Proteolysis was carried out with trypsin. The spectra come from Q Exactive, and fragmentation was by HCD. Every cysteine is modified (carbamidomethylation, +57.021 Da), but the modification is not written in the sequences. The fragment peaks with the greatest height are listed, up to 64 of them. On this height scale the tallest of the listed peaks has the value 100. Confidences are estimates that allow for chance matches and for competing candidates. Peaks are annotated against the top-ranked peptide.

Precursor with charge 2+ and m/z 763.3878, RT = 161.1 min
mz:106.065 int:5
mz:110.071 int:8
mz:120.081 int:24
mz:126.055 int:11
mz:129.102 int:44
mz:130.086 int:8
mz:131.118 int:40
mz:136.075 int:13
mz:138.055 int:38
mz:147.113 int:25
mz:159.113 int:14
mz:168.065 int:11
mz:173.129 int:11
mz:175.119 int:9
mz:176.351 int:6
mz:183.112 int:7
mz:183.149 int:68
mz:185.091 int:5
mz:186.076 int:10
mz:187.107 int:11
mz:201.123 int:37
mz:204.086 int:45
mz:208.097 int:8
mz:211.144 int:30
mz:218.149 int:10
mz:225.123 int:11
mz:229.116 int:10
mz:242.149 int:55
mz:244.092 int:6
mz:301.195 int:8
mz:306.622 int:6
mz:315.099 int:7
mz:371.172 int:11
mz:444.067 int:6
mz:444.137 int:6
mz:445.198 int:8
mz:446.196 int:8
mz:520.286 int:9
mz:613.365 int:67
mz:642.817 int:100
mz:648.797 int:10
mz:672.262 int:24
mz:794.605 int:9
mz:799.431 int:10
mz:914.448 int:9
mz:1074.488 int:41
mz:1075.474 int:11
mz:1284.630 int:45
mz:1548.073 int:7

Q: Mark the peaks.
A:
| m/z | ion |
|---|---|
| 147.113 | y1 +K |
| 218.149 | y2 +A |
| 613.365 | y6 |
| 799.431 | y8 +AD |
| 914.448 | y9 +D |
| 1074.488 | y10 +C |
| 1284.630 | y12 +PI |
| 642.817 | y12^2 |
| 242.149 | b2 +LQ |
| 129.102 | y1-18 |
| 130.086 | y1-17 |
| 201.123 | y2-17 |
| 225.123 | b2-17 |
| 183.149 | int(PI-28) |
| 211.144 | int(PI) |
| 371.172 | int(PIC) |
| 672.262 | int(PICDAD) |

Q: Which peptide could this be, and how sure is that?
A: LQPICDADPNALAK
Estimated probability: 99%

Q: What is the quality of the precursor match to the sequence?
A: Compared with the calculated m/z (763.3876), the error amounts to +0.3 ppm.

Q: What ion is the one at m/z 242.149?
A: m/z 242.149, ion b2, the first 2 residues (LQ), charge 1+.

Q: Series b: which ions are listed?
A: b2.